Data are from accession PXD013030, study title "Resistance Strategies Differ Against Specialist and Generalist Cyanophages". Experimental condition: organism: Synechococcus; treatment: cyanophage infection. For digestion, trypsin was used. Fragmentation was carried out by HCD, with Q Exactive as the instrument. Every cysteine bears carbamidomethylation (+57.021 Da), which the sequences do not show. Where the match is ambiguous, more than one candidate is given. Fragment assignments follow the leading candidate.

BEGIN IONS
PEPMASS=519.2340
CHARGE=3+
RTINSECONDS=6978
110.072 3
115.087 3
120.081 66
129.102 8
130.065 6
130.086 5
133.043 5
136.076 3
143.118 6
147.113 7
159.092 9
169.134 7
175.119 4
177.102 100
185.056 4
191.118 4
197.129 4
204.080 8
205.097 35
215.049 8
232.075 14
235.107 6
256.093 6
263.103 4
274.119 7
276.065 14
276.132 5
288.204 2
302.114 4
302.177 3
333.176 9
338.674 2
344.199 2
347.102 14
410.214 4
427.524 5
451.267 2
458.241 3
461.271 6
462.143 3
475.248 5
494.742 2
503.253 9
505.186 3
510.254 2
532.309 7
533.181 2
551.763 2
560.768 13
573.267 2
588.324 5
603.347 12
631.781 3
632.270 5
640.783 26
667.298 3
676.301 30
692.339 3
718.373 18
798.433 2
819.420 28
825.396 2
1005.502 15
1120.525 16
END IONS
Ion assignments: 177.102: a2; 120.081: F immonium; 205.097: b2; 676.301: y12(2+); 819.420: y8; 718.373: y7; 1120.525: y10; 1005.502: y9; 276.065: int CD; 232.075: int AC; 347.102: int ACD; 560.768: y10(2+); 603.347: y6; 333.176: y3; 159.092: W immonium; 503.253: y9(2+); 129.102: y1-H2O; 204.080: int AC-CO; 532.309: y5; 147.113: y1; 274.119: int DW-CO; 461.271: y4; 276.132: b3; 427.524: y11(3+); 133.043: C(cam) immonium; 130.086: y1-NH3; 410.214: y8(2+); 302.114: int DW; 462.143: int CDW; 302.177: y6(2+); 667.298: y12-H2O(2+); 631.781: y11-H2O(2+); 533.181: b5-H2O; 551.763: y10-H2O(2+); 494.742: y9-NH3(2+)
Plausible peptides:
- GFACDWTDAAKGEK	99%
Chemical formula: C67H98N18O23S | Calculated mass: 1554.6773 Da | Precursor mass error: +1.8 ppm | Intensity explained: 79% | Order not shown by the fragments: G1-F2, G12-E13